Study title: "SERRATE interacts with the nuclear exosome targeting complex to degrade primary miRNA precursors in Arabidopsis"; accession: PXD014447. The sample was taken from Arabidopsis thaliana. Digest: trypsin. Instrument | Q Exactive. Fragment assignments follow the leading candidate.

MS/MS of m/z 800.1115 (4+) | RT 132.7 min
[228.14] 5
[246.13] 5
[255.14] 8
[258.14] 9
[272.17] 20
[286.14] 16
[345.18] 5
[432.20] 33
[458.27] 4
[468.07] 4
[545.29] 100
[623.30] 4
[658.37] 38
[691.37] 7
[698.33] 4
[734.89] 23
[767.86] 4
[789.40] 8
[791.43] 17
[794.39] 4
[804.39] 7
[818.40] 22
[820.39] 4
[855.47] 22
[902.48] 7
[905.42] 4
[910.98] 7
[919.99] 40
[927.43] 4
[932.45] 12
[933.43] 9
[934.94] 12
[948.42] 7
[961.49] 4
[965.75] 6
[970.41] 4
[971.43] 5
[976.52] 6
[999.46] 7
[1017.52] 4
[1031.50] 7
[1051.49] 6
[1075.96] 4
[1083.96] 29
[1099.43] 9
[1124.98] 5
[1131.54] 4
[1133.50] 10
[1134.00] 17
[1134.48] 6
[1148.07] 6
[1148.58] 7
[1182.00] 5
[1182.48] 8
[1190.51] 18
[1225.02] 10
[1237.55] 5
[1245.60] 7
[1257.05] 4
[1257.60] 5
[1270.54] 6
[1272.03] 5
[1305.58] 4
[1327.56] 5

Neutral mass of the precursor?
3196.417 Da, the result of (m/z minus 1.00728) times 4.

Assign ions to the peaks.
y2 (272.17); y3 (432.20); y4 (545.29); y5 (658.37); y6 (818.40); y7 (932.45); y8 (1031.50); y13^2+ (804.39); y15^2+ (934.94); y16^2+ (999.46); y24^3+ (971.43); b3 (286.14); b9 (970.41); b10 (1099.43); b19^2+ (1083.96); b20^2+ (1133.50); b21^2+ (1190.51); b22^2+ (1270.54); y2-NH3 (255.14); b11-H2O (1182.48); b20-NH3^2+ (1124.98); b21-NH3^2+ (1182.00); a3 (258.14); b20^2+ iso1 (1134.00)

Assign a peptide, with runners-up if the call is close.
DGLMATHDEETENFFRGTDVNC(cam)ILC(cam)PR
Estimated probability: 0.99

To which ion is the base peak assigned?
m/z 545.29 is y4: the last 4 residues (LCPR), charge 1+.